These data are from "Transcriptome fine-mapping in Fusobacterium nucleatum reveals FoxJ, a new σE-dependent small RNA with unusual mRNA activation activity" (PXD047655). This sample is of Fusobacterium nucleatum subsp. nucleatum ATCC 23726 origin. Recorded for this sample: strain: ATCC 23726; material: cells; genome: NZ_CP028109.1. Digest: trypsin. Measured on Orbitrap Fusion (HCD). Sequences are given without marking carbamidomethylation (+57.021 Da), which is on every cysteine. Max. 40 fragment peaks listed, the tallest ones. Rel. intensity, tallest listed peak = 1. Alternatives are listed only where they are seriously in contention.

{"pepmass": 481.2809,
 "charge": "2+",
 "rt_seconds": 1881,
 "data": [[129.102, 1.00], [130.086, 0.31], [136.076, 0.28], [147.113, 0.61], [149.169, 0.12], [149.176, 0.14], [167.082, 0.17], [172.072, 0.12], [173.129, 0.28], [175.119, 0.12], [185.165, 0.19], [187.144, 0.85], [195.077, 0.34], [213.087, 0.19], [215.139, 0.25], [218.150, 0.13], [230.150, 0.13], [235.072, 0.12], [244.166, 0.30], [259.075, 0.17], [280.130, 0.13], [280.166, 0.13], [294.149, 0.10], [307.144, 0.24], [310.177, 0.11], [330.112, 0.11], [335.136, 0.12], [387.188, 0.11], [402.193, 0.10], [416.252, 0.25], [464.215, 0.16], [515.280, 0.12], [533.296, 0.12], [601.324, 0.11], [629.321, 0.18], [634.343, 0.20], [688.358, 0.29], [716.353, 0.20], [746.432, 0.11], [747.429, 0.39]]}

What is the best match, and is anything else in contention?
TLLTKEEK
Match confidence: 99%
Also possible: none close

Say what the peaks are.
147.113 [y1], 533.296 [y4], 634.343 [y5], 747.429 [y6], 215.139 [b2], 129.102 [y1-H2O], 130.086 [y1-NH3], 387.188 [y3-H2O], 515.280 [y4-H2O], 187.144 [a2]